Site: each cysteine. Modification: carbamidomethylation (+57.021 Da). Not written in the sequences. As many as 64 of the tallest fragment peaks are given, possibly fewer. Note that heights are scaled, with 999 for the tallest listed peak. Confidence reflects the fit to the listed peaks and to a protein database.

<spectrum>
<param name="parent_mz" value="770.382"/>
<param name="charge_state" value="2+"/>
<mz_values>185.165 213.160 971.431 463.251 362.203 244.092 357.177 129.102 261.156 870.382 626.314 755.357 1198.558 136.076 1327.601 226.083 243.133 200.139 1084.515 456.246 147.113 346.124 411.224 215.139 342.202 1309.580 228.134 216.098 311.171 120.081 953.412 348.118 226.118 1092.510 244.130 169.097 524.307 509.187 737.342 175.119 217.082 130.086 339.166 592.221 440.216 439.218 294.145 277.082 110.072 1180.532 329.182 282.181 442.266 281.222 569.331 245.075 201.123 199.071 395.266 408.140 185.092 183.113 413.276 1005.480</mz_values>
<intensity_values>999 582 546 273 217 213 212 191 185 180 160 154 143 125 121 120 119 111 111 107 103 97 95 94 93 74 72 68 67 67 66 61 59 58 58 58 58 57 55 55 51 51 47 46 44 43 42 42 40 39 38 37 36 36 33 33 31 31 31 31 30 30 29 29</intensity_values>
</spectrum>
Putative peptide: VLENITDEYTTNK, confident, 99%
Mods: none; Share of listed intensity explained: 85%; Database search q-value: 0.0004; Protein: DNA mismatch repair protein Msh2 (LOC118281754, A0A9R0DK74); Location: 553-565; Species: Spodoptera frugiperda; Order taken from the database: V1-L2
Peak annotations:
147.113 → y1
261.156 → y2
362.203 → y3
463.251 → y4
626.314 → y5
755.357 → y6
870.382 → y7
971.431 → y8
1084.515 → y9
1198.558 → y10
1327.601 → y11
213.160 → b2
342.202 → b3
456.246 → b4
569.331 → b5
129.102 → y1-H2O
130.086 → y1-NH3
244.130 → y2-NH3
737.342 → y6-H2O
953.412 → y8-H2O
1309.580 → y11-H2O
439.218 → b4-NH3
185.165 → a2
199.071 → internal TD-H2O
200.139 → internal NI-CO
215.139 → internal IT
216.098 → internal TN
217.082 → internal TD
226.083 → internal EN-H2O
228.134 → internal NI
243.133 → internal LE
244.092 → internal EN
245.075 → internal DE
311.171 → internal NIT-H2O
329.182 → internal NIT
339.166 → internal LEN-H2O
346.124 → internal TDE
357.177 → internal LEN
408.140 → internal DEY
509.187 → internal TDEY
136.076 → imm Y

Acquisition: The study covers Spodoptera frugiperda and Trichoplusia ni. The sample: strain: Sf21; material: cells; extract: tryptic peptides, high pH reversed-phase prefractionated; method: MaxQuant Andromeda peak list, HCD FTMS. Proteolytic enzyme: trypsin. Processing: isotope clusters collapsed and converted to charge 1; other peaks left as measured.